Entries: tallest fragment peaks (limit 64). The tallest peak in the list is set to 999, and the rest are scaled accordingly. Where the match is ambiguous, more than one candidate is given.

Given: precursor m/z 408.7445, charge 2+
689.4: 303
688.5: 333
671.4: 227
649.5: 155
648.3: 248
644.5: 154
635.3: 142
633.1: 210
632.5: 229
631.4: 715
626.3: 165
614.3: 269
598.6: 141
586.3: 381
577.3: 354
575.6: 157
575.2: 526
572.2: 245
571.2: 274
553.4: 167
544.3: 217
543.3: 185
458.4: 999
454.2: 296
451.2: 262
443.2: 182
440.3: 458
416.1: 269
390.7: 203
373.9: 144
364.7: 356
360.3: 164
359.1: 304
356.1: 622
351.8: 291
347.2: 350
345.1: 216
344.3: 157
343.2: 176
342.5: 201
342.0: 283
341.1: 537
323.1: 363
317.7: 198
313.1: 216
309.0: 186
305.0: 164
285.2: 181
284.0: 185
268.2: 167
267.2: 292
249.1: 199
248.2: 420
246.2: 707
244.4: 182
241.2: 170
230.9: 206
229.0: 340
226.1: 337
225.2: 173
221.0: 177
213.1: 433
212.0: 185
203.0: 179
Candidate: DDKVIVK
Conf.: 65%
Competing matches: none of these [35%]
Marked peaks: {"246.2": "y2", "458.4": "y4", "586.3": "y5", "230.9": "b2", "571.2": "b5", "213.1": "b2-H2O", "203.0": "a2", "341.1": "b3-H2O or y3-H2O", "359.1": "b3 or y3"}

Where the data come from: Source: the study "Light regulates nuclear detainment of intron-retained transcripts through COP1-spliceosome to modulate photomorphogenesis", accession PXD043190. The sample originates from Arabidopsis thaliana. Sample details: genotype: DCS5 overexpression (YFP tag); treatment: immunoprecipitation bait DCS5 (YFP tag). The sample was digested using trypsin. Instrument = Orbitrap Fusion; fragmentation = HCD. Fragment m/z values are accurate only to about 0.5.